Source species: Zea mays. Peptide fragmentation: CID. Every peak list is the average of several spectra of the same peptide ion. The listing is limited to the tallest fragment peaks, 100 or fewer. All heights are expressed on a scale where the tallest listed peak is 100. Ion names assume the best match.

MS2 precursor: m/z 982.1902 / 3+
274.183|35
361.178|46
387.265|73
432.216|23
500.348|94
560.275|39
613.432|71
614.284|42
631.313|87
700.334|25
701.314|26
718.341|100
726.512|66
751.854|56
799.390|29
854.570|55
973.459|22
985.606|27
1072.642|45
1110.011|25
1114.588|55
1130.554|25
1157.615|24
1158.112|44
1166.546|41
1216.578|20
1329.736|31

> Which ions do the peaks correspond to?
| m/z | ion |
|---|---|
| 274.183 | y2 |
| 361.178 | b3 |
| 387.265 | y3 |
| 432.216 | b4 |
| 500.348 | y4 |
| 560.275 | b5 |
| 613.432 | y5 |
| 614.284 | b6-NH3 |
| 631.313 | b6 |
| 700.334 | b7-H2O |
| 701.314 | b7-NH3 |
| 718.341 | b7 |
| 726.512 | y6 |
| 854.570 | y7 |
| 973.459 | b10 |
| 985.606 | y8 |
| 1072.642 | y9 |
| 1157.615 | y22(2+) |
| 1158.112 | y22(2+) isotope |
| 1216.578 | b13 |
| 1329.736 | y11 |

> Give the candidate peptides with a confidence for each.
  NFVAQASPSAGVSGQTIQESMQLLLLVR, probability 99%

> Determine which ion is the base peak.
Assignment for m/z 718.341: b7, i.e. the first 7 residues (NFVAQAS), charge 1+.

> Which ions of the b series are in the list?
b3, b4, b5, b6, b7, b10 and b13.

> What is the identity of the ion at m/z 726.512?
m/z 726.512 is assigned as y6, that is, the last 6 residues (LLLLVR), charge 1+.